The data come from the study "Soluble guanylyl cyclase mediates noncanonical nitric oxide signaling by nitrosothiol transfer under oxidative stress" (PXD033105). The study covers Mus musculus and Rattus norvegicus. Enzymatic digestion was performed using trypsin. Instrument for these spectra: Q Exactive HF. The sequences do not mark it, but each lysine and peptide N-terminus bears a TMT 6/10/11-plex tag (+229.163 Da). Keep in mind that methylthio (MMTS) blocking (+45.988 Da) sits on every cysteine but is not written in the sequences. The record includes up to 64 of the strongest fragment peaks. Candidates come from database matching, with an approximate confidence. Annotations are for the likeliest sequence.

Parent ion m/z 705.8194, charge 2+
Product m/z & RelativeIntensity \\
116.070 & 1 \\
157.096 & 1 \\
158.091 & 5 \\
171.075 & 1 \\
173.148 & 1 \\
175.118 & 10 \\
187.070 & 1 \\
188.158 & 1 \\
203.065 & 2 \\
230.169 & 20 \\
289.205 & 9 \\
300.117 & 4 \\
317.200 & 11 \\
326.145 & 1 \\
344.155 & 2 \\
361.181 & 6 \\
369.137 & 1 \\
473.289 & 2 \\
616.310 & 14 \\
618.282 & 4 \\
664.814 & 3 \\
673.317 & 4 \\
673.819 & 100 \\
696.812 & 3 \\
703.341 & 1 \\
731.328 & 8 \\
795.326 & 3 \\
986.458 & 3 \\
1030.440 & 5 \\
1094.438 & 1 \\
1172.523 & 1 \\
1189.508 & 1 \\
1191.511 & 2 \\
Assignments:
175.118,y1+
361.181,y3+
795.326,y7+
1094.438,y10+
317.200,b1+
616.310,b4+
703.341,b5+
158.091,y1-NH3+
344.155,y3-NH3+
731.328,y7-CH4SO+
1030.440,y10-CH4SO+
986.458,b8-CH4SO+
1172.523,b10-CH4SO+
289.205,a1+
473.289,a3+
673.819,parent-CH4SO++
696.812,parent-H2O++
300.117,internal-PSD
230.169,tag ion
Proposed peptide: SPSDSM[Oxidation]AEGER (confidence 99%)
PTMs: oxidation on M6
Molecular formula: C52[13C]4H92N15[15N]O24S
Bonds covered: 5 of 10
Order taken from the database: P2-D4, M6-E8, G9-E10